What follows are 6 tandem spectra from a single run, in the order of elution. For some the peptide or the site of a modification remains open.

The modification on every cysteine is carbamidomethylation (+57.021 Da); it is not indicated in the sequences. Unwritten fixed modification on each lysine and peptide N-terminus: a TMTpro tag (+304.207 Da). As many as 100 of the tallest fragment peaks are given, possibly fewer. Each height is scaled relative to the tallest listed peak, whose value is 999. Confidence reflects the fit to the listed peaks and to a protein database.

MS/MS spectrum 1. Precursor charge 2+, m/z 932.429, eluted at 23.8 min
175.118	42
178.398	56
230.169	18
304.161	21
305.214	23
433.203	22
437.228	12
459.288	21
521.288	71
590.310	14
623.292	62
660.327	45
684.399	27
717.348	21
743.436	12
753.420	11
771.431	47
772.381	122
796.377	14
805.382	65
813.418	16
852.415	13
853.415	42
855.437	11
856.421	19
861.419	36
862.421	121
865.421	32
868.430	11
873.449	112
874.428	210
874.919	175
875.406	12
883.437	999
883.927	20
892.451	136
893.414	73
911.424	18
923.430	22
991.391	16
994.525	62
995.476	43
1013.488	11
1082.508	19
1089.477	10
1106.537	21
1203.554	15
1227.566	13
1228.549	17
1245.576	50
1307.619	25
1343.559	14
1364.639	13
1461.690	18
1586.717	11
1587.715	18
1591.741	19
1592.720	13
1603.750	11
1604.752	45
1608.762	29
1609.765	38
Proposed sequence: TDS[+79.9663]TSDGRPAWMR
Chance of being right: 0.55
Other candidates: TDST[+79.9663]SDGRPAWMR [0.15]; TDSTS[+79.9663]DGRPAWMR [0.15]
The fragments leave the site open.
Peaks accounted for (best match):
175.118 y1
660.327 y5
873.449 y7
437.228 y7++
1343.559 y11
521.288 b2
991.391 b6
856.421 y7-NH3
1245.576 y11-H3PO4
623.292 y11-H3PO4++
590.310 b3-H3PO4
893.414 b6-H3PO4
1106.537 b8-H3PO4
1591.741 b12-H3PO4
796.377 b12-H3PO4++
883.437 precursor-H3PO4++
305.214 tag ion

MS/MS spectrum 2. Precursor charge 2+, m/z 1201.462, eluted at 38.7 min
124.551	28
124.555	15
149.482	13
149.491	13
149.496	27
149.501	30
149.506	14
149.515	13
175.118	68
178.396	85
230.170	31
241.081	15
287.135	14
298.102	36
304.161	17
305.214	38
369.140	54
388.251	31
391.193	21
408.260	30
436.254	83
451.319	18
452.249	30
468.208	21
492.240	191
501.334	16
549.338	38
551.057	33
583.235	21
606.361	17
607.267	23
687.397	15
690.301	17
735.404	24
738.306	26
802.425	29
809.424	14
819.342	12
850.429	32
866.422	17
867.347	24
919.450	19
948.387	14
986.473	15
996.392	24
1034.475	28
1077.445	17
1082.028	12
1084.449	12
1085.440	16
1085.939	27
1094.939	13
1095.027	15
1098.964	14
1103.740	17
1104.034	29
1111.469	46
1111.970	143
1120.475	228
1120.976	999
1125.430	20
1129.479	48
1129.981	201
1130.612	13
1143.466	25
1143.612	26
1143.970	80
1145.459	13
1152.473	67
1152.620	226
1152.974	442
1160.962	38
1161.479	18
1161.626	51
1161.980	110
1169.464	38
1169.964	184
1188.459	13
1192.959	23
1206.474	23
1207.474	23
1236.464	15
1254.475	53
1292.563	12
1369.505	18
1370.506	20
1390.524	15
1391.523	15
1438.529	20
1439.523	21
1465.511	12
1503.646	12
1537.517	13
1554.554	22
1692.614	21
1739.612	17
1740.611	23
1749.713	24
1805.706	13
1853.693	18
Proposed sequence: M[+15.9949]LGEDS[+79.9663]DEEEEMDTSER
Chance of being right: 0.90
Peaks accounted for:
175.118 y1
304.161 y2
391.193 y3
492.240 y4
607.267 y5
738.306 y6
867.347 y7
996.392 y8
1125.430 y9
1254.475 y10
1369.505 y11
452.249 b1
866.422 b5
287.135 y2-NH3
1236.464 y10-H2O
1438.529 y12-H3PO4
1739.612 y15-H3PO4
501.334 b2-CH4SO
687.397 b4-CH4SO
802.425 b5-CH4SO
1084.449 b7-CH4SO
1152.473 precursor-H3PO4++
1169.464 precursor-CH4SO++
1192.959 precursor-NH3++
305.214 tag ion
1370.506 y11 isotope
1439.523 y12-H3PO4 isotope
1740.611 y15-H3PO4 isotope

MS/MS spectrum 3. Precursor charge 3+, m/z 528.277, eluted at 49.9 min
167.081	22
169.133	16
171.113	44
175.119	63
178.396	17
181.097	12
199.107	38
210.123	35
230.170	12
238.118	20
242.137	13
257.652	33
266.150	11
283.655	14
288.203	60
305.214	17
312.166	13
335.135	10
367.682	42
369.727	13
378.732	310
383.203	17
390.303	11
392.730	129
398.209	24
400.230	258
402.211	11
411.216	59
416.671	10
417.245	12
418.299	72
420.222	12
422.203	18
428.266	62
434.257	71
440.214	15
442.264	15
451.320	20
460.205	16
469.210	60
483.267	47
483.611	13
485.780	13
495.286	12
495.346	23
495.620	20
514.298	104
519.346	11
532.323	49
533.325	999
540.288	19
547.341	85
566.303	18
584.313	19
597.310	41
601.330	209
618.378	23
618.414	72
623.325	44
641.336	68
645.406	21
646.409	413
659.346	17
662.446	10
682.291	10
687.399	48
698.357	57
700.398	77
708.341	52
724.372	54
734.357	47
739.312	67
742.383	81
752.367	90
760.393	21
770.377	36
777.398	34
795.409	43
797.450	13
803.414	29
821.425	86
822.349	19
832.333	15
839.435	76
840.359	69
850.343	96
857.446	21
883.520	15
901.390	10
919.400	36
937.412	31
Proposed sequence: LDIPTGTT[+79.9663]PQR
Chance of being right: 0.98
Peaks accounted for:
175.119 y1
400.230 y3
682.291 y5
739.312 y6
840.359 y7
937.412 y8
469.210 y8++
418.299 b1
533.325 b2
646.409 b3
383.203 y3-NH3
483.267 y4-H3PO4
242.137 y4-H3PO4++
584.313 y5-H3PO4
641.336 y6-H3PO4
742.383 y7-H3PO4
822.349 y7-H2O
839.435 y8-H3PO4
919.400 y8-H2O
420.222 y8-H3PO4++
460.205 y8-H2O++
883.520 b6-H2O
390.303 a1
618.414 a3
495.620 precursor-H3PO4+++
171.113 PT-CO internal
181.097 PT-H2O internal
199.107 PT internal
305.214 tag ion

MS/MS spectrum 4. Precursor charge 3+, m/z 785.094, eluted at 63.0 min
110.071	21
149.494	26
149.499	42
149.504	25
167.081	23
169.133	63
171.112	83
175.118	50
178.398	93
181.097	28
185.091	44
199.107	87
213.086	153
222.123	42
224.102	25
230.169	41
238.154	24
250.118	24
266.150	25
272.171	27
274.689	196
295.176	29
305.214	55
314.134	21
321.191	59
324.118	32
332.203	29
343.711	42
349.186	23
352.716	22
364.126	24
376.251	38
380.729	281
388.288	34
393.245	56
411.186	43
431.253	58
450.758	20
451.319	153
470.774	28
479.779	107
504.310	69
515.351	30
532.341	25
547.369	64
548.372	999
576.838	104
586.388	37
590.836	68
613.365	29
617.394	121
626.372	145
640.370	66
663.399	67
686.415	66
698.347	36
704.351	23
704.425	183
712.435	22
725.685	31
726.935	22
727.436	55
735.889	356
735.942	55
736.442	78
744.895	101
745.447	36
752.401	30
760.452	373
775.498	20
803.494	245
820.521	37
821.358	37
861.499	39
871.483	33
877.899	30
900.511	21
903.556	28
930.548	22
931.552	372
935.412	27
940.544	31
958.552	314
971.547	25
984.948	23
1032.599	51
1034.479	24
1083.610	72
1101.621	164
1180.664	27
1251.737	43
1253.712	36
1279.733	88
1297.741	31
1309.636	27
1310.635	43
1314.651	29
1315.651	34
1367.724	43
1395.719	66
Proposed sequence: AQLSVQTS[+79.9663]PVPTPDPK
Chance of being right: 0.99
Peaks accounted for:
451.319 y1
548.372 y2
274.689 y2++
663.399 y3
332.203 y3++
760.452 y4
380.729 y4++
861.499 y5
431.253 y5++
958.552 y6
479.779 y6++
376.251 b1
504.310 b2
617.394 b3
704.425 b4
803.494 b5
931.552 b6
1032.599 b7
1395.719 b10
940.544 y6-H2O
470.774 y6-H2O++
686.415 b4-H2O
1101.621 b8-H3PO4
1297.741 b10-H3PO4
775.498 a5
903.556 a6
1367.724 a10
171.112 PT-CO internal
181.097 PT-H2O internal
185.091 PD-CO internal
199.107 PT internal
213.086 PD internal
314.134 TPD internal
364.126 S[+79.9663]PV internal
411.186 PTPD internal
305.214 tag ion

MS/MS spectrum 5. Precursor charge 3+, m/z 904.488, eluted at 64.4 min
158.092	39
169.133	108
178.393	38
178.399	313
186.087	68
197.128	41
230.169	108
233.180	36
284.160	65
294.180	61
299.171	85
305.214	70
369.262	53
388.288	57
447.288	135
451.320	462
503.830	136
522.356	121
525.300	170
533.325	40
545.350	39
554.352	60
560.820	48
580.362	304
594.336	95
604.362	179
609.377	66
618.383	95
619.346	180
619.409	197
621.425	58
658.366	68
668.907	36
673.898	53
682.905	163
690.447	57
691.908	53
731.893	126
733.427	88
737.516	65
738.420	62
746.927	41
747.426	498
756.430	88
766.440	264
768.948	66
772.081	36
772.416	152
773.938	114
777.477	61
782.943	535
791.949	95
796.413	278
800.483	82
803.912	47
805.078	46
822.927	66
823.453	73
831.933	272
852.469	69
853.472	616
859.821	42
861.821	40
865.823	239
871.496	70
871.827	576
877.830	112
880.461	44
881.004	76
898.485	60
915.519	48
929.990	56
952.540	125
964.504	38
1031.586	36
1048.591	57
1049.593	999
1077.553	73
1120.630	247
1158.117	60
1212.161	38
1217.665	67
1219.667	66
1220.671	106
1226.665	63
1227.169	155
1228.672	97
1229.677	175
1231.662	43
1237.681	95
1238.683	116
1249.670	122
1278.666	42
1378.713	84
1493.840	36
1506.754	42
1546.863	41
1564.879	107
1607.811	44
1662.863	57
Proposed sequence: KSS[+79.9663]LTQEEAPVSWEK
Chance of being right: 0.80
Other candidates: KS[+79.9663]SLTQEEAPVSWEK [0.15]
The fragments leave the site open.
Peaks accounted for (best match):
451.320 y1
580.362 y2
766.440 y3
853.472 y4
952.540 y5
1049.593 y6
525.300 y6++
1120.630 y7
560.820 y7++
1249.670 y8
1378.713 y9
1607.811 y11
737.516 b1
369.262 b1++
731.893 b7++
796.413 b8++
1662.863 b9
831.933 b9++
880.461 b10++
929.990 b11++
1031.586 y6-H2O
1231.662 y8-H2O
447.288 b3-H3PO4++
503.830 b4-H3PO4++
554.352 b5-H3PO4++
594.336 b5-H2O++
618.383 b6-H3PO4++
658.366 b6-H2O++
682.905 b7-H3PO4++
1493.840 b8-H3PO4
747.426 b8-H3PO4++
1564.879 b9-H3PO4
782.943 b9-H3PO4++
822.927 b9-H2O++
881.004 b11-H3PO4++
964.504 b12-H2O++
871.827 precursor-H3PO4+++
898.485 precursor-H2O+++
169.133 PV-CO internal
197.128 PV internal
284.160 PVS internal
305.214 tag ion

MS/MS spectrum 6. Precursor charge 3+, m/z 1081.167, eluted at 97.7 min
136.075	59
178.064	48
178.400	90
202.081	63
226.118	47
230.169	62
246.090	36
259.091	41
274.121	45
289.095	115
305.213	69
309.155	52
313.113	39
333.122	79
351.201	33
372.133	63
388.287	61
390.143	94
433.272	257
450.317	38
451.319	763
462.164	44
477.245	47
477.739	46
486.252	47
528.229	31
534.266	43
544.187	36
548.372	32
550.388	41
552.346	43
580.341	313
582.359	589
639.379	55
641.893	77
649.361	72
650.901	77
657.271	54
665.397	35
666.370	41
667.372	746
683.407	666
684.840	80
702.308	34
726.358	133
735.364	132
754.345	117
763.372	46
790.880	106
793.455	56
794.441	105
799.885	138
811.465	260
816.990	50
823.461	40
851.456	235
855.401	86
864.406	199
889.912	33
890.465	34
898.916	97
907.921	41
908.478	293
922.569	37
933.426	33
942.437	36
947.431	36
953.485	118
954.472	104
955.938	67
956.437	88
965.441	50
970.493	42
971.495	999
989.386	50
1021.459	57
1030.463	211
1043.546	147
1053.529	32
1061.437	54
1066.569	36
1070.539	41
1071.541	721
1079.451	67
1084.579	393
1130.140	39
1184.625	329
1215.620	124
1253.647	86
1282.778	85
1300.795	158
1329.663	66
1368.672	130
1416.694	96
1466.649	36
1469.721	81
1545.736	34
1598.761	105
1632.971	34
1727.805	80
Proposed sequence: QFSPSGYLS[+79.9663]DTEESNMICQTMK
Chance of being right: 0.99
Peaks accounted for:
451.319 y1
582.359 y2
683.407 y3
811.465 y4
971.495 y5
486.252 y5++
1084.579 y6
1215.620 y7
1329.663 y8
1416.694 y9
1545.736 y10
433.272 b1
580.341 b2
667.372 b3
851.456 b5
908.478 b6
1071.541 b7
1184.625 b8
1466.649 b10
665.397 y3-H2O
793.455 y4-H2O
794.441 y4-NH3
953.485 y5-H2O
954.472 y5-NH3
477.245 y5-H2O++
477.739 y5-NH3++
1066.569 y6-H2O
649.361 b3-H2O
890.465 b6-H2O
1053.529 b7-H2O
1253.647 b9-H3PO4
1368.672 b10-H3PO4
1469.721 b11-H3PO4
1598.761 b12-H3PO4
1727.805 b13-H3PO4
552.346 a2
639.379 a3
823.461 a5
1043.546 a7
202.081 SN internal
246.090 NM internal
259.091 EE internal
274.121 IC internal
289.095 CQ internal
333.122 SNM internal
372.133 CQT-H2O internal
390.143 CQT internal
462.164 ESNM internal
136.075 imm. Y
305.213 tag ion

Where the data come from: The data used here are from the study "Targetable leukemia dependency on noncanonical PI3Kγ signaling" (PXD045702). Sampled organism(s): Homo sapiens. Sample details: extract: phosphopeptide enrichment (Fe-NTA). The sample was digested using trypsin. Instrument: Orbitrap Fusion Lumos, HCD.